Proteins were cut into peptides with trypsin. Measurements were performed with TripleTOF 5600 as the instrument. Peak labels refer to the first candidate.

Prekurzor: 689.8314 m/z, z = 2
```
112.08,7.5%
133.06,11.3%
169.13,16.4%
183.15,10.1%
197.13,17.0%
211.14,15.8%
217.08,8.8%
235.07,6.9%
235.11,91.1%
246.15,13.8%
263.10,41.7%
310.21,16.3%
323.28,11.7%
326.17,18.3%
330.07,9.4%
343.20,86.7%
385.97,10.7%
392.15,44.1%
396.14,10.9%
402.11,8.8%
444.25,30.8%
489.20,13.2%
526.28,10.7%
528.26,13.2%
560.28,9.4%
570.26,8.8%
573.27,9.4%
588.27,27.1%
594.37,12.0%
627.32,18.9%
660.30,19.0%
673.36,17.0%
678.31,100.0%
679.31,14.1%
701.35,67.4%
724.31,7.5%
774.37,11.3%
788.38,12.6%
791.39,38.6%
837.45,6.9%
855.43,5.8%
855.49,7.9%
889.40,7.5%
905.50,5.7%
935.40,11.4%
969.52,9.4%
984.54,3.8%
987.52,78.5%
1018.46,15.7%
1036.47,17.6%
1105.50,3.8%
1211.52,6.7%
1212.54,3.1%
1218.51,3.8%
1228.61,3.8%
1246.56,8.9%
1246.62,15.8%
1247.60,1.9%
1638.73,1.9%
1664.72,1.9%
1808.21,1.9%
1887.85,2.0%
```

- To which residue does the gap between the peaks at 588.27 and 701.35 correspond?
  Delta = 113.08; match: leucine or isoleucine (L/I) (residue mass 113.08).

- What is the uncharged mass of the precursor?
  From (m/z − 1.00728) × 2 we get 1377.648 Da.

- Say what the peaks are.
  133.06 y1
211.14 int. PL
235.11 a2
263.10 b2
310.21 int. PVL
326.17 y3-NH3
343.20 y3
392.15 b3
444.25 y4
489.20 b4
570.26 b5-H2O
573.27 y5-H2O
588.27 b5
660.30 y6-H2O
673.36 a6
678.31 y6
701.35 b6
774.37 y7-NH3
788.38 b7
791.39 y7
969.52 y9-H2O
987.52 y9
1018.46 b9-H2O
1036.47 b9

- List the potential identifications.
  DFEPVLSM[+15.9949]TPLN
Chance of being right: 0.99
Other candidates: none

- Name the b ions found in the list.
  b2, b3, b4, b5, b6, b7 and b9.

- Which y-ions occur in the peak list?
  y1, y3, y4, y6, y7 and y9.